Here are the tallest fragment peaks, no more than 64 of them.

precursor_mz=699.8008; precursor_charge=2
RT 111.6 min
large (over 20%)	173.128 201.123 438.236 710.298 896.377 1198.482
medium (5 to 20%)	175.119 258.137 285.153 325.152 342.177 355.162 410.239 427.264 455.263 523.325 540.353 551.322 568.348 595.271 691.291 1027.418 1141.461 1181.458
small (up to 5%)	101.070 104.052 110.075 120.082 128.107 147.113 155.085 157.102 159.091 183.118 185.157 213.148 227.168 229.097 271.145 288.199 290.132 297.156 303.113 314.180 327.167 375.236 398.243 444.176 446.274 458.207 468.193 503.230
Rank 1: TVGNMWDC(+45.99)ASLR
Probability: 99%
Could also be: -
PTMs: methylthio (MMTS) blocking on C8
Calculated mass: 1397.5890 Da
Error: -1.4 ppm
Share of listed intensity explained: 66%
Bond coverage: 9 of 11
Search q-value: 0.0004
Source protein: DB domain-containing protein (HPBE_LOCUS10981, A0A183FSN8)
Precursor neutral mass: 1397.587 Da
Cleavage: one end was not made by the enzyme
Ion assignments: 104.052 [immonium M], 159.091 [immonium W], 173.128 [a2], 175.119 [y1], 201.123 [b2], 303.113 [internal GNM], 355.162 [b4-NH3], 375.236 [y3], 446.274 [y4], 503.230 [b5], 595.271 [y5], 691.291 [prec-NH3++], 710.298 [y6], 896.377 [y7], 1027.418 [y8], 1141.461 [y9], 1181.458 [y10-NH3], 1198.482 [y10]

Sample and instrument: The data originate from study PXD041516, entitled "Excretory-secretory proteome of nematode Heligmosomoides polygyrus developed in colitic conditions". The sample derives from Heligmosomoides polygyrus bakeri. Sample conditions: material: excretory-secretory products; time: L4 stage (6 days post infection). Cleavage enzyme: trypsin. MS/MS acquired on LTQ Orbitrap Elite.